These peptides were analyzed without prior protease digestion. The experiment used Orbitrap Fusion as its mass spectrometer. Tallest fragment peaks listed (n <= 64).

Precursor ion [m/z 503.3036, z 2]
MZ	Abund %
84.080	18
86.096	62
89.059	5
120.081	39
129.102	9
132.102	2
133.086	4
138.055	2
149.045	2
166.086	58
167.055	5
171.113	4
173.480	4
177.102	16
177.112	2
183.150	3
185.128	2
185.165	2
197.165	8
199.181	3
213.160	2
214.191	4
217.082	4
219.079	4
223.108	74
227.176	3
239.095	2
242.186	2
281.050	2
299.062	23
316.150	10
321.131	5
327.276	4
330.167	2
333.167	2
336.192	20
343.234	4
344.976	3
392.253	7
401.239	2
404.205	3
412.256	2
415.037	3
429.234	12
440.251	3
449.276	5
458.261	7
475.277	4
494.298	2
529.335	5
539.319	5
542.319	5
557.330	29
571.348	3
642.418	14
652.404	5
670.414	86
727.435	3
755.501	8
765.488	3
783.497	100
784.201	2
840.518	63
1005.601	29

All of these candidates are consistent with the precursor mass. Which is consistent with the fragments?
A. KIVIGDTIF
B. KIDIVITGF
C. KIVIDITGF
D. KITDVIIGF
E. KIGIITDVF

D. The b and y ions that match come to 4 for A, 6 for B, 6 for C, 12 for D and 3 for E.

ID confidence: 0.99
Peak identities: immonium K-17 = 84.080, immonium L/I = 86.096, immonium F = 120.081, y1 = 166.086, internal-IG = 171.113, internal-VI-28 = 185.165, internal-II-28 = 199.181, internal-VI = 213.160, a2 = 214.191, internal-TD = 217.082, y2 = 223.108, internal-II = 227.176, b2 = 242.186, internal-TDV = 316.150, internal-ITD = 330.167, y3 = 336.192, b3 = 343.234, b7(2+) = 392.253, internal-ITDV = 429.234, b4-18 = 440.251, y4 = 449.276, b4 = 458.261, precursor-18(2+) = 494.298, a5 = 529.335, b5-18 = 539.319, b5 = 557.330, a6 = 642.418, b6-18 = 652.404, b6 = 670.414, a7 = 755.501, b7-18 = 765.488, b7 = 783.497, b8 = 840.518, precursor = 1005.601